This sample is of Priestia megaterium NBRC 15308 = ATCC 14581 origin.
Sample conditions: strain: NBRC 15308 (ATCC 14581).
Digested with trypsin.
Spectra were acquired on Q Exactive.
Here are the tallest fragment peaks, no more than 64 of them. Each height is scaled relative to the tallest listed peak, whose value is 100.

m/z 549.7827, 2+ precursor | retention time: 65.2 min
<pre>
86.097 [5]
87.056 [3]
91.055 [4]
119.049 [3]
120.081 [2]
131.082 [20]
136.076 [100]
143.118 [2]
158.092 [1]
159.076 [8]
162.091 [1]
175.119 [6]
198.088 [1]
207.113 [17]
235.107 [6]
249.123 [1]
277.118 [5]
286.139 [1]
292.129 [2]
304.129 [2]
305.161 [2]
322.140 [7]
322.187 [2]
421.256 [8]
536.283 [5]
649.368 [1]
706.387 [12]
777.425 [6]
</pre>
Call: SAYAGIDVFR (confident)
Modified residues: none; Molecular formula: C50H75N13O15; Theoretical neutral mass: 1097.5506 Da; Matched intensity: 91%; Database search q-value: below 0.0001; Protein: Pyruvate carboxylase (pyc, A0A0B6AIT7); Order not shown by the fragments: S1-A2
Fragment ions:
86.097: L/I immonium
120.081: F immonium
131.082: a2
136.076: Y immonium
158.092: y1-NH3
159.076: b2
175.119: y1
207.113: int AY-CO
235.107: int AY
286.139: int GID
292.129: int YAG
304.129: b3-H2O
305.161: y2-NH3
322.140: b3
322.187: y2
421.256: y3
536.283: y4
649.368: y5
706.387: y6
777.425: y7